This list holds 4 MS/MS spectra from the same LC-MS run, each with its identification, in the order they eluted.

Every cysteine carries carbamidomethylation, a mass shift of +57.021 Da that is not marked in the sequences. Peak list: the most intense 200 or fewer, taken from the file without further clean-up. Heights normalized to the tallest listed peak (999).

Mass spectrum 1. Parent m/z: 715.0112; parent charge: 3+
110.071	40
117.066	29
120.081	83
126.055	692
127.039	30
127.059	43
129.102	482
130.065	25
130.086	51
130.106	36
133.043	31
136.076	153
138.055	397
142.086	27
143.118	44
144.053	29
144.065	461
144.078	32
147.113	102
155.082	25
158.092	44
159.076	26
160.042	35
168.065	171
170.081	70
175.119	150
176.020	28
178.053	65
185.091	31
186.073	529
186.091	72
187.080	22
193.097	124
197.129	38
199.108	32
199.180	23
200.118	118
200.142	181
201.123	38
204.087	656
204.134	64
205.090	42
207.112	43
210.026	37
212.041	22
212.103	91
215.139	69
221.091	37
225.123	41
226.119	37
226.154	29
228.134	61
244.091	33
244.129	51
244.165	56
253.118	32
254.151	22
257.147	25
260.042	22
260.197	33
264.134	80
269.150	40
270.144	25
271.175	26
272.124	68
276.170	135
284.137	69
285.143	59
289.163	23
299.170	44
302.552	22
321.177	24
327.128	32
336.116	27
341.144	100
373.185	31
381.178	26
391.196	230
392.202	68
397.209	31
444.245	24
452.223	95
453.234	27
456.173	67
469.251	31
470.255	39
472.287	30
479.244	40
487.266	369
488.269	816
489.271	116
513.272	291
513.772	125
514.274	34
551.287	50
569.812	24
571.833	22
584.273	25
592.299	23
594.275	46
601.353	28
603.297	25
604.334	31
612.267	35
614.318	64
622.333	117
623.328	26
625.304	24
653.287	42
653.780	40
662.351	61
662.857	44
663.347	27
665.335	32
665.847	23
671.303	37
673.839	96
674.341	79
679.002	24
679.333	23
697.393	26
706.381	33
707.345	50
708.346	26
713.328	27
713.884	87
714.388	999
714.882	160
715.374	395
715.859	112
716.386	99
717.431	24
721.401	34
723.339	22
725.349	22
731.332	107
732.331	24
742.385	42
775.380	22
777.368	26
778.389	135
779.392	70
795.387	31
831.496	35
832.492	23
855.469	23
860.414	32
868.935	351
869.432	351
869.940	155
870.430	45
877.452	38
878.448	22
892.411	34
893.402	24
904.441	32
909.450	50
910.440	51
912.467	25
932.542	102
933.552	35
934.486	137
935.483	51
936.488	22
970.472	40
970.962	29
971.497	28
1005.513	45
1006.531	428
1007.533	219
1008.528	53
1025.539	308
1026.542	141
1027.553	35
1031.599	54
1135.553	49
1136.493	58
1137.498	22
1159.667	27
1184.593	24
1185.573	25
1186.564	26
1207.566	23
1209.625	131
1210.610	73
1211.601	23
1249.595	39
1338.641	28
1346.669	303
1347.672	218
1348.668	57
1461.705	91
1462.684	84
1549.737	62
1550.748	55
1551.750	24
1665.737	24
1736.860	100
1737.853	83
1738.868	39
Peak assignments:
y1: 175.119
y3: 452.223
y4: 551.287
y5: 622.333
y6: 721.401
y9: 1006.531
y10: 1135.553
y11: 1249.595
y12: 1346.669
y12^2+: 673.839
y13: 1461.705
b2: 276.170
b3: 391.196
b6: 731.332
y1-17: 158.092
y12-17^2+: 665.335
oxonium HexNAc fragment: 138.055
oxonium HexNAc fragment: 144.065
oxonium HexNAc-2H2O: 168.065
oxonium HexNAc-H2O: 186.073
oxonium HexNAc: 204.087
Y0^2+: 868.935
Y1^2+: 970.472
Y0: 1736.860
int(PS): 185.091
int(TV): 201.123
int(PN): 212.103
int(NE): 244.091
int(KD): 244.129
int(DPN): 327.128
int(PNE): 341.144
int(DPNE): 456.173
immonium F: 120.081
immonium Y: 136.076
oxonium HexNAc 13C: 205.090
b3 13C: 392.202
y12^2+ 13C: 674.341
b6 13C: 732.331
Y0^2+ 13C: 869.432
Y0^2+ 13C2: 869.940
y9 13C: 1007.533
y9 13C2: 1008.528
y12 13C: 1347.672
y12 13C2: 1348.668
Y0 13C: 1737.853
Y0 13C2: 1738.868
Shortlist:
* FKDPNEPSTVAVYNR and O-linked sugar of composition HexNAc2 (+406.159 Da), position not fixed by the fragments - 90%

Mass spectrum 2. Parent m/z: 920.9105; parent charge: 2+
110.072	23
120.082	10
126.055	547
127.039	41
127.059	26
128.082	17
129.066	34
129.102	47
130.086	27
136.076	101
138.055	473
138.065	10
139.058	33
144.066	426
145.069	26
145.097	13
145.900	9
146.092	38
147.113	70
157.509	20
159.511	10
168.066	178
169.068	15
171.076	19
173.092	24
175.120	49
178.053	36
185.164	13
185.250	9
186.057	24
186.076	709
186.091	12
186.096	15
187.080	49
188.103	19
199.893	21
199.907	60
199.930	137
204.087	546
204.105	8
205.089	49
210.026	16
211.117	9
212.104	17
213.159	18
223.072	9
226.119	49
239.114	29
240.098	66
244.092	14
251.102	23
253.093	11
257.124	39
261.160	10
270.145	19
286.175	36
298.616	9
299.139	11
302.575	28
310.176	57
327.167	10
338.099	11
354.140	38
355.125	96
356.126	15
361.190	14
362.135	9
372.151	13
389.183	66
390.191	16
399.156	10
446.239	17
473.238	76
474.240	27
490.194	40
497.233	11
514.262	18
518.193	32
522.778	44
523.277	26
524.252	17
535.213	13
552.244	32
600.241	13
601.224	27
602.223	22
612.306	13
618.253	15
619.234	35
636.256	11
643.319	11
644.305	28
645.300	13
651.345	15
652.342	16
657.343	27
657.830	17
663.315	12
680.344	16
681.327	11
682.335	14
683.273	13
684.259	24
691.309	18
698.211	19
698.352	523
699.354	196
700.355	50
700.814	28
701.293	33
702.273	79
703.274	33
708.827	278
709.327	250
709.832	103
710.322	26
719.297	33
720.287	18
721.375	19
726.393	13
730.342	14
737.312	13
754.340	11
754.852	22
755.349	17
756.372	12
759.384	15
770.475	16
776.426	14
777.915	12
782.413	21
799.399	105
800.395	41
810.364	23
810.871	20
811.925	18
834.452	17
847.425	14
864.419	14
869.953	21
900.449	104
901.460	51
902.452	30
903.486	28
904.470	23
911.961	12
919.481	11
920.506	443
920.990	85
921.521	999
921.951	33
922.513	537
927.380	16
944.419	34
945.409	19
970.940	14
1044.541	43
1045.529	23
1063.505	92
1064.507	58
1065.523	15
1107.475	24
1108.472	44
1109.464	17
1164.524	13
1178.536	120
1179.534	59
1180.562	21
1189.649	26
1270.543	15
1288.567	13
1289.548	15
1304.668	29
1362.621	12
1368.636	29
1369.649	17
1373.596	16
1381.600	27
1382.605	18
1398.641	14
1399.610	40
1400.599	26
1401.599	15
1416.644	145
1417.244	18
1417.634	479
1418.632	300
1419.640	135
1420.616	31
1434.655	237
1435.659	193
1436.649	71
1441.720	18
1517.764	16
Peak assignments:
y1: 147.113
y2: 310.176
y3: 473.238
y5: 698.352
y6: 799.399
y7: 900.449
y8: 1063.505
y9: 1178.536
b2: 257.124
y1-18: 129.102
y1-17: 130.086
b2-18: 239.114
b2-17: 240.098
b3-18: 354.140
b3-17: 355.125
b4-17: 518.193
b5-17: 619.234
b6-18: 719.297
b6-17: 720.287
b8-18: 944.419
b9-18: 1107.475
oxonium HexNAc fragment: 138.055
oxonium HexNAc fragment: 144.066
oxonium HexNAc-2H2O: 168.066
oxonium HexNAc-H2O: 186.076
oxonium HexNAc: 204.087
Y0: 1434.655
int(PQ): 226.119
int(QD): 244.092
int(TPQ): 327.167
int(PQY): 389.183
int(PQYY): 552.244
immonium Y: 136.076
oxonium HexNAc fragment 13C: 139.058
oxonium HexNAc fragment 13C: 145.069
oxonium HexNAc-2H2O 13C: 169.068
oxonium HexNAc-H2O 13C: 187.080
oxonium HexNAc 13C: 205.089
b3-17 13C: 356.126
y3 13C: 474.240
y5 13C: 699.354
y5 13C2: 700.355
y6 13C: 800.395
y7 13C: 901.460
y8 13C: 1064.507
y9 13C: 1179.534
Y0 13C: 1435.659
Shortlist:
* QQDYTTPQYYK, carrying O-linked sugar of composition HexNAc2 (+406.159 Da) at an undetermined site - 90%

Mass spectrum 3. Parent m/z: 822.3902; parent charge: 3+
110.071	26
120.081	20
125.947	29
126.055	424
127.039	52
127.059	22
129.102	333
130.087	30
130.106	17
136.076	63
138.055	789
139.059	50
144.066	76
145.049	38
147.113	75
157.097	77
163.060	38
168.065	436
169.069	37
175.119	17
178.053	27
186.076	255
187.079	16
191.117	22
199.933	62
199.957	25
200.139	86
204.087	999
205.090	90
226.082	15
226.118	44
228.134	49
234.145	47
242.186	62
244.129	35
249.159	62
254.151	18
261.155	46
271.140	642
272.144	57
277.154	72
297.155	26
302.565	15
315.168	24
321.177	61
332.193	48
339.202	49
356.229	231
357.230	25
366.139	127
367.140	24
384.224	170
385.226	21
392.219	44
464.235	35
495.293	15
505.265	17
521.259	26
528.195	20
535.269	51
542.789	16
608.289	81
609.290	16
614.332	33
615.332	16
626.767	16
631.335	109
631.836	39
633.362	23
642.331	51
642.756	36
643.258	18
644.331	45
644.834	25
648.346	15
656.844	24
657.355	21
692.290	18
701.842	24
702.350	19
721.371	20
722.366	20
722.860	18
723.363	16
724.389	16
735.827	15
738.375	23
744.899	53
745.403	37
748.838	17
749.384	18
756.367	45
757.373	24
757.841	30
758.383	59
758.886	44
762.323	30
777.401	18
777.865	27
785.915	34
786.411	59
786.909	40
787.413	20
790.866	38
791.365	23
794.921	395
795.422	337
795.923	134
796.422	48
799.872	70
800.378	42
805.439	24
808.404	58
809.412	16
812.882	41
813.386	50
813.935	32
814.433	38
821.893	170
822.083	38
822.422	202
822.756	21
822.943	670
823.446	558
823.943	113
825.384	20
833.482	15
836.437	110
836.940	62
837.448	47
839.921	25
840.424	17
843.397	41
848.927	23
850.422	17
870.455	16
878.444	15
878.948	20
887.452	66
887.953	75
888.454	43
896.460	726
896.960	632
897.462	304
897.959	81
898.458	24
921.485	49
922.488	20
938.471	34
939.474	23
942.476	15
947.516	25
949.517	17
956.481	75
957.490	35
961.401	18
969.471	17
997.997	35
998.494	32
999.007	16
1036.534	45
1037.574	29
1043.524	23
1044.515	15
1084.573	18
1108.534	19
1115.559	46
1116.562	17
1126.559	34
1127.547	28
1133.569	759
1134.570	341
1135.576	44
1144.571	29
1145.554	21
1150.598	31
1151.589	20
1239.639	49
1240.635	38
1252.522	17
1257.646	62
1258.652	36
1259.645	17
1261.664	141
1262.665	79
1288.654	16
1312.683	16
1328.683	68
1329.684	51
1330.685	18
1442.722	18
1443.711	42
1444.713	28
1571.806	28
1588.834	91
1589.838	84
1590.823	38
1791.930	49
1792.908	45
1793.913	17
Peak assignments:
y1: 147.113
y2: 261.155
y3: 332.193
y6: 633.362
y9: 947.516
y12^2+: 656.844
y13^2+: 738.375
b2: 277.154
b5: 642.331
b6: 756.367
b7: 843.397
b8: 956.481
b9: 1043.524
b10: 1144.571
b11: 1257.646
b12: 1328.683
y1-18: 129.102
y1-17: 130.087
y2-17: 244.129
y3-17: 315.168
b8-18: 938.471
b10-18: 1126.559
b10-17: 1127.547
b11-18: 1239.639
a2: 249.159
a5: 614.332
a10: 1116.562
oxonium HexNAc fragment: 138.055
oxonium HexNAc fragment: 144.066
oxonium HexNAc-2H2O: 168.065
oxonium HexNAc-H2O: 186.076
oxonium HexNAc: 204.087
oxonium HexHexNAc: 366.139
Y0^2+: 794.921
Y1^2+: 896.460
Y2^2+: 997.997
Y0: 1588.834
Y1: 1791.930
immonium H: 110.071
immonium Y: 136.076
y1-18 13C: 130.106
oxonium HexNAc fragment 13C: 139.059
oxonium HexNAc-2H2O 13C: 169.069
oxonium HexNAc-H2O 13C: 187.079
oxonium HexNAc 13C: 205.090
oxonium HexHexNAc 13C: 367.140
a5 13C: 615.332
b6 13C: 757.373
Y0^2+ 13C: 795.422
Y0^2+ 13C2: 795.923
Y0^2+ 13C3: 796.422
Y1^2+ 13C: 896.960
Y1^2+ 13C2: 897.462
Y1^2+ 13C3: 897.959
b8-18 13C: 939.474
b8 13C: 957.490
Y2^2+ 13C: 998.494
b11-18 13C: 1240.635
b11 13C: 1258.652
b11 13C2: 1259.645
b12 13C: 1329.684
b12 13C2: 1330.685
Y0 13C: 1589.838
Shortlist:
* LYLDHNSISTIANK, glycosylated (about 876 Da of glycan, composition uncertain) - 90%

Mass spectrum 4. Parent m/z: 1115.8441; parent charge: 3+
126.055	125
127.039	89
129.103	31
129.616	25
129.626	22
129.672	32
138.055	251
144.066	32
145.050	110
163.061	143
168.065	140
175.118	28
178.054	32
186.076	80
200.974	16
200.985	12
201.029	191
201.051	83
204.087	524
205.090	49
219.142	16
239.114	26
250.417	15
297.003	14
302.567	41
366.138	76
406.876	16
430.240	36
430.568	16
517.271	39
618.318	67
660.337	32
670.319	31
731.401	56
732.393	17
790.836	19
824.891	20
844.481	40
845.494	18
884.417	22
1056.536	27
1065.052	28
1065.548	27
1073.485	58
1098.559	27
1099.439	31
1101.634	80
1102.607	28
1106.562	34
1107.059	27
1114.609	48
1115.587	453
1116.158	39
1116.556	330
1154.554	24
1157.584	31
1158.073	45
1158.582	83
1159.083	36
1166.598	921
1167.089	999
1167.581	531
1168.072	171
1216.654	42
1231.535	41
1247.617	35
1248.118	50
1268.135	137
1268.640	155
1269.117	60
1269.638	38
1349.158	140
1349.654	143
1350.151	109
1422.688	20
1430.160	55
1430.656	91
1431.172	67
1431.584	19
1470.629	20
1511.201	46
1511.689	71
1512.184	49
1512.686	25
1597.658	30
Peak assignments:
y1: 175.118
y4: 430.240
y5: 517.271
y6: 618.318
y7: 731.401
y8: 844.481
y12: 1216.654
oxonium HexNAc fragment: 138.055
oxonium HexNAc fragment: 144.066
oxonium HexNAc-2H2O: 168.065
oxonium HexNAc-H2O: 186.076
oxonium HexNAc: 204.087
oxonium HexHexNAc: 366.138
Y0^2+: 1065.052
Y1^2+: 1166.598
Y2^2+: 1268.135
Y3^2+: 1349.158
Y5^2+: 1511.201
oxonium HexNAc 13C: 205.090
Y0^2+ 13C: 1065.548
Y1^2+ 13C: 1167.089
Y2^2+ 13C: 1268.640
Y3^2+ 13C: 1349.654
Y3^2+ 13C2: 1350.151
Shortlist:
* NRN(+1216.42)ISVNDDGSILITSPTGR - 90%

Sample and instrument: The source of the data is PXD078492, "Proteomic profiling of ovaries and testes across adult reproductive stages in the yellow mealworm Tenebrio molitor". Sample from Tenebrio molitor. Conditions of this sample: material: ovary; time: 1 days post-eclosion. The protein sample was treated with trypsin for digestion. Mass spectrometer Q Exactive HF, fragmentation HCD.